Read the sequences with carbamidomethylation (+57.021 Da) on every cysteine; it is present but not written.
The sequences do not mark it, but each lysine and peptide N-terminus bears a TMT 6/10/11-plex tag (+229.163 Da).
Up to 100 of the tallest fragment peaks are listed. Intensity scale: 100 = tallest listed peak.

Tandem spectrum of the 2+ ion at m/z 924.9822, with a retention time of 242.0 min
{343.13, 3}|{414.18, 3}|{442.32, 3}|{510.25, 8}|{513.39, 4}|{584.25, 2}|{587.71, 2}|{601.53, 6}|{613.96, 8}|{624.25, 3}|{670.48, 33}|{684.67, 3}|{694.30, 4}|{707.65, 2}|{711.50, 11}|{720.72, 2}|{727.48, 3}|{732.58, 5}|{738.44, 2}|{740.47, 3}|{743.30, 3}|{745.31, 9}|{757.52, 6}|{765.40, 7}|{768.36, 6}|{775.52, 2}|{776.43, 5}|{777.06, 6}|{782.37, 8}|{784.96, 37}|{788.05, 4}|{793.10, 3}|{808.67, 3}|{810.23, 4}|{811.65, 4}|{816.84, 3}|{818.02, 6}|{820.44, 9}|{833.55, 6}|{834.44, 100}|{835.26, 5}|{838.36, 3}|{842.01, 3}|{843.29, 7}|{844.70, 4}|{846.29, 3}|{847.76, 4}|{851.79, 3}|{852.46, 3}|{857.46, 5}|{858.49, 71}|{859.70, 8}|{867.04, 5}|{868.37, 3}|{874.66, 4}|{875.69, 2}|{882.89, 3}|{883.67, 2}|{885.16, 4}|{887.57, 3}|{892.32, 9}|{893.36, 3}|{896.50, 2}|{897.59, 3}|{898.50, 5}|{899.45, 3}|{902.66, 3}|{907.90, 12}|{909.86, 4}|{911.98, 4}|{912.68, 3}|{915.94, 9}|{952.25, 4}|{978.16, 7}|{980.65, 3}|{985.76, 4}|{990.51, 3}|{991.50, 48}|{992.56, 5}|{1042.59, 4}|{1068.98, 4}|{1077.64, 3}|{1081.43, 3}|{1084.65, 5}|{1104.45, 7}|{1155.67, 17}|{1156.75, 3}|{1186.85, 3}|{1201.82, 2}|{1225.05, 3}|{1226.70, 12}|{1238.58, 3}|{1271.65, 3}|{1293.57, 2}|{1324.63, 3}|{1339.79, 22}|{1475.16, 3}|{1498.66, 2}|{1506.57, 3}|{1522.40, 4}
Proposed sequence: ICELLPEAAINDVY (99%)
Modifications: only the fixed ones; Theoretical neutral mass: 1847.9542 Da; Precursor mass error: -2.3 ppm; Matched intensity: 30%; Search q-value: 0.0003; Protein: Importin subunit beta-1 (Kpnb1, P52296); Residues: 434-447; Taxon: Rattus norvegicus; Order not shown by the fragments: I1-L4, P6-E7, N11-Y14
Fragment ions: 510.25 = y4; 694.30 = y6; 765.40 = y7; 991.50 = y9; 745.31 = b4; 858.49 = b5; 1084.65 = b7; 1155.67 = b8; 1226.70 = b9; 1339.79 = b10; 727.48 = b4-H2O; 915.94 = prec-H2O++; 992.56 = y9 iso1; 1156.75 = b8 iso1

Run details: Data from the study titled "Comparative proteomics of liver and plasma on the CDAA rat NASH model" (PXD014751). In terms of species, the sample is from Rattus norvegicus. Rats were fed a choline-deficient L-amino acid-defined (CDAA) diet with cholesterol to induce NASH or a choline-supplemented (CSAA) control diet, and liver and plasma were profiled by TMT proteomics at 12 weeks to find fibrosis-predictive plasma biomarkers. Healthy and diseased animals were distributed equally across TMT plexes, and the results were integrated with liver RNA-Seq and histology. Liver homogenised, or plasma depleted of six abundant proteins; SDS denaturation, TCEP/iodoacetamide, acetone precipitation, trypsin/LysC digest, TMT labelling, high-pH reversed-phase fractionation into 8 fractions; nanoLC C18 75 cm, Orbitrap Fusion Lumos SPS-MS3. Sample details: strain: Han Wistar (RjHan:WI); time: 12 weeks on diet; diet: CDAA and CSAA animals mixed in one TMT plex. Proteolytic enzyme: trypsin. Mass spectrometer: Orbitrap Fusion Lumos. Fragmentation method: CID. MS2 resolution: low (0.5 m/z tolerance).